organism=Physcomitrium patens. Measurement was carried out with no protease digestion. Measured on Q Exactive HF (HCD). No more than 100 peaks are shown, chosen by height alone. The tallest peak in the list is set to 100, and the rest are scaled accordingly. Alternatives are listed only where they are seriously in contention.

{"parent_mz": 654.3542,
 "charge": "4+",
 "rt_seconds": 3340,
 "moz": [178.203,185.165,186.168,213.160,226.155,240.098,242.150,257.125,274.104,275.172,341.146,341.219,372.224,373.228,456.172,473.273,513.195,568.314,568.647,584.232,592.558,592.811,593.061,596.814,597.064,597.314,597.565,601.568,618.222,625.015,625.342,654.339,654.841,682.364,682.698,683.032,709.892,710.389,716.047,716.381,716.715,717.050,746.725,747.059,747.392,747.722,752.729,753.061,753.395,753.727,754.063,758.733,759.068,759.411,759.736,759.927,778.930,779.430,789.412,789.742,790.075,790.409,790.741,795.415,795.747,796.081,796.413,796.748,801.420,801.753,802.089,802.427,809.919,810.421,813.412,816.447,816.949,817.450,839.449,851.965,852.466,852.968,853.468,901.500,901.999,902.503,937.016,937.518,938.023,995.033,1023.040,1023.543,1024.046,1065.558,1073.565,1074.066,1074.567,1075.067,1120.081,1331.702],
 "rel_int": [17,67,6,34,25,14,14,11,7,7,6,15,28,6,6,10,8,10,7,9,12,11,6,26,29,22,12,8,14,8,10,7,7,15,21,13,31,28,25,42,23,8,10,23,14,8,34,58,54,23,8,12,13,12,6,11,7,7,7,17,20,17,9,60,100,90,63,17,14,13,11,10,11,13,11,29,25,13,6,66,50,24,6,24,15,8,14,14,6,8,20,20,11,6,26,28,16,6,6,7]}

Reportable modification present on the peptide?
No, none to report.

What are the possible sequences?
VLQQTGDAVANVFNRAKETVTPKQ, probability 0.99

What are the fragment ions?
185.165 (a2), 186.168 (a2 M+1), 213.160 (b2), 226.155 (int(PK)), 242.150 (int(LQ)), 257.125 (int(QQ)), 274.104 (int(TGD)), 275.172 (y2), 341.219 (b3), 372.224 (y3), 373.228 (y3 M+1), 473.273 (y4), 568.314 (y15³⁺), 568.647 (y15³⁺ M+1), 625.015 (y17³⁺), 682.364 (y19³⁺), 682.698 (y19³⁺ M+1), 683.032 (y19³⁺ M+2), 709.892 (y12²⁺), 710.389 (y12²⁺ M+1), 716.047 (y20³⁺), 716.381 (y20³⁺ M+1), 716.715 (y20³⁺ M+2), 717.050 (y20³⁺ M+3), 758.733 (y21³⁺), 759.068 (y21³⁺ M+1), 801.420 (y22³⁺), 801.753 (y22³⁺ M+1), 802.089 (y22³⁺ M+2), 802.427 (y22³⁺ M+3), 813.412 (b8), 816.447 (y14²⁺), 816.949 (y14²⁺ M+1), 817.450 (y14²⁺ M+2), 851.965 (y15²⁺), 852.466 (y15²⁺ M+1), 852.968 (y15²⁺ M+2), 853.468 (y15²⁺ M+3), 901.500 (y16²⁺), 901.999 (y16²⁺ M+1), 902.503 (y16²⁺ M+2), 937.016 (y17²⁺), 937.518 (y17²⁺ M+1), 938.023 (y17²⁺ M+2), 1023.040 (y19²⁺), 1023.543 (y19²⁺ M+1), 1024.046 (y19²⁺ M+2), 1073.565 (y20²⁺), 1074.066 (y20²⁺ M+1), 1074.567 (y20²⁺ M+2), 1075.067 (y20²⁺ M+3)

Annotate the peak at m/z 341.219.
m/z 341.219 = b3; the first 3 residues (VLQ), charge 1+.

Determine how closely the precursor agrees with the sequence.
Error +0.1 ppm vs. calculated m/z 654.3541.

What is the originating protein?
Uncharacterized protein (LOC112280824, A9TMN8), residues 174 to 197.